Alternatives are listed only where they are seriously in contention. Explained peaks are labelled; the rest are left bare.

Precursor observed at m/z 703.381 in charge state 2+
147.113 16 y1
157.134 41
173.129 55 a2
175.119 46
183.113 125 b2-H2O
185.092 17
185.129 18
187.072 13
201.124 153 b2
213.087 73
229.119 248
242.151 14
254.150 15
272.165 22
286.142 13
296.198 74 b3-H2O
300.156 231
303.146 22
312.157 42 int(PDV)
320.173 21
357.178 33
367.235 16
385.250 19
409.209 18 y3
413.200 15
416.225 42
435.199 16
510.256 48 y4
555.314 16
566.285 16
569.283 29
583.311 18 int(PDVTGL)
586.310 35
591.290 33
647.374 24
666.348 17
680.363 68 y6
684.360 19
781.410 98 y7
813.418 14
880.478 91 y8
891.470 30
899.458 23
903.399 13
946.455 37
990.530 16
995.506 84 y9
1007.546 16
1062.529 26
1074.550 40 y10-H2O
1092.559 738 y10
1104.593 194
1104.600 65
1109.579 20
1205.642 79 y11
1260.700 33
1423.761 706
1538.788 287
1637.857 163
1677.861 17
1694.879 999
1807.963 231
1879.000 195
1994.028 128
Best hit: VTIPDVTGLTFDK
Reliability: very strong
Next best: -
Molecular formula: C64H104N14O21; Monoisotopic mass: 1404.7500 Da; Intensity explained: 29%; Bond coverage: 9 of 12; Source protein: non-specific serine/threonine protein kinase (pknB1, A0ABY3Z2C0); Protein positions: 445-457; Order taken from the database: V1-T2, G8-L9, F11-D12

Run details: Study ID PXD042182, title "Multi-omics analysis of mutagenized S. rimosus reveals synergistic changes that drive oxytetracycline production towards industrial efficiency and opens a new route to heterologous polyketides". The sample originates from Streptomyces rimosus subsp. rimosus. The enzyme used for digestion was trypsin. Instrument = Q Exactive HF. Fragment peaks have been charge-reduced to 1+ wherever their charge could be determined.